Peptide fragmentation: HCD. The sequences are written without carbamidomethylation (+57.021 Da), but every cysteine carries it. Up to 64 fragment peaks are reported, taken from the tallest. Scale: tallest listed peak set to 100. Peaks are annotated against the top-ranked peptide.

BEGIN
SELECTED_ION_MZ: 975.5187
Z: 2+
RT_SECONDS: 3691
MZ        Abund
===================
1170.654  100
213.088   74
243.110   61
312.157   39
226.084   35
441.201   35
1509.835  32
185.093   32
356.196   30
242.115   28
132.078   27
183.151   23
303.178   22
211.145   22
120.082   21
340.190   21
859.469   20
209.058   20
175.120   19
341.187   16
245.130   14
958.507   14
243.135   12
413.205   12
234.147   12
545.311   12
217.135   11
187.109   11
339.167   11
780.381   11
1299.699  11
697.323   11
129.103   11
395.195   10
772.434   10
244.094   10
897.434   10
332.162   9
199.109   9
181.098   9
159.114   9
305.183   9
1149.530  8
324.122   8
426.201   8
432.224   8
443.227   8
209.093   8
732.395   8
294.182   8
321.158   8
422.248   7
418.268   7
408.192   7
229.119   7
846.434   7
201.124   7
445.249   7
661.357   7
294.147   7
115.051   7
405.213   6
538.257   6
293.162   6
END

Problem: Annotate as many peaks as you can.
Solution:
| m/z | ion |
|---|---|
| 175.120 | y1 |
| 303.178 | y2 |
| 432.224 | y3 |
| 545.311 | y4 |
| 772.434 | y6 |
| 859.469 | y7 |
| 1170.654 | y10 |
| 1299.699 | y11 |
| 1509.835 | y13 |
| 213.088 | b2 |
| 312.157 | b3 |
| 441.201 | b4 |
| 538.257 | b5 |
| 780.381 | b7 |
| 294.147 | b3-H2O |
| 185.093 | a2 |
| 413.205 | a4 |
| 181.098 | int. PT-H2O |
| 183.151 | int. PL-CO |
| 199.109 | int. PT |
| 201.124 | int. LS |
| 211.145 | int. PL |
| 229.119 | int. VE |
| 243.135 | int. LE |
| 340.190 | int. EPL |

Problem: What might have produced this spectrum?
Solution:
  PDVEPLEPTLSNIIEQR [confident]

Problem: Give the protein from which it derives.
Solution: ATPase GET3 (GET3, O43681), residues 19 to 35.

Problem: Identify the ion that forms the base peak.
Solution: m/z 1170.654 corresponds to y10, i.e. the last 10 residues (PTLSNIIEQR), charge 1+.

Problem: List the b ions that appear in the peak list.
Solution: b2, b3, b4, b5 and b7.

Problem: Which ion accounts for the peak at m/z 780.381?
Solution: The peak at m/z 780.381 belongs to b7, i.e. the first 7 residues (PDVEPLE), charge 1+.